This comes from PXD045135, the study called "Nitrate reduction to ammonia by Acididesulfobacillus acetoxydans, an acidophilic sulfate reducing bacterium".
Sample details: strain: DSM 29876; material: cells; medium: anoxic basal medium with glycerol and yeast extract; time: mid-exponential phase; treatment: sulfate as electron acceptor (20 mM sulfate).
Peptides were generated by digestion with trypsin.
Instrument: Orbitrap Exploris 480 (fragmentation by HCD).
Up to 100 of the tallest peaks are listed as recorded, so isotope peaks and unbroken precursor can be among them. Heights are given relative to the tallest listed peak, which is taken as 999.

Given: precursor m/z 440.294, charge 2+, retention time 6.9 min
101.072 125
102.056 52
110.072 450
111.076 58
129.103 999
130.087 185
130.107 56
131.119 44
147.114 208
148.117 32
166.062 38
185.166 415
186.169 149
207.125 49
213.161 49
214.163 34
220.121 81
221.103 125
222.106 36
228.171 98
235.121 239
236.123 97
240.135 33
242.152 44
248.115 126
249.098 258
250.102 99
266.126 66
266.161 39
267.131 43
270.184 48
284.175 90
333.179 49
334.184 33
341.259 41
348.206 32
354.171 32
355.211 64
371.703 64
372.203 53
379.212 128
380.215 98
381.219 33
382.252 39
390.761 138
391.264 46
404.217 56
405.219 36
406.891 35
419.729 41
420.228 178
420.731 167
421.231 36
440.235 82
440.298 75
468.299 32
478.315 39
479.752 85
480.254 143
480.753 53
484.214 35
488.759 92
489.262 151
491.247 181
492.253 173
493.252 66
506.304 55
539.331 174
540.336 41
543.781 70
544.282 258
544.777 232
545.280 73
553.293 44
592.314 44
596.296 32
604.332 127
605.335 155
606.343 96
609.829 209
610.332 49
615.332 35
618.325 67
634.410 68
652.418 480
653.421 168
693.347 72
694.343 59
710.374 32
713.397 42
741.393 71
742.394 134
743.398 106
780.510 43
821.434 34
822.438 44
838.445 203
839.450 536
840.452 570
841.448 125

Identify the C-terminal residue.
Lysine (K)

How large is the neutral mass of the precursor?
Subtract 1.00728 from the m/z and multiply the result by 2: 878.573 Da.

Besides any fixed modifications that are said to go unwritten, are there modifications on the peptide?
None.

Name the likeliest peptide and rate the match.
1) VKLALAHK | 99%

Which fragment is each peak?
110.072 immonium H, 111.076 immonium H iso1, 129.103 y1-H2O, 130.087 y1-NH3, 130.107 y1-H2O iso1, 147.114 y1, 148.117 y1 iso1, 228.171 b2, 266.161 y2-H2O, 284.175 y2, 341.259 b3, 355.211 y3, 382.252 y7-NH3(2+), 390.761 y7(2+), 391.264 y7(2+) iso1, 440.298 precursor(2+), 468.299 y4, 539.331 y5, 540.336 y5 iso1, 652.418 y6, 653.421 y6 iso1, 780.510 y7
Another precursor seems to contribute: VLQHPHISAGEK (3+, m/z 439.24): 213.161 b2, 333.179 y3, 404.217 y4, 491.247 y5, 604.332 y6, 741.393 y7, 838.445 y8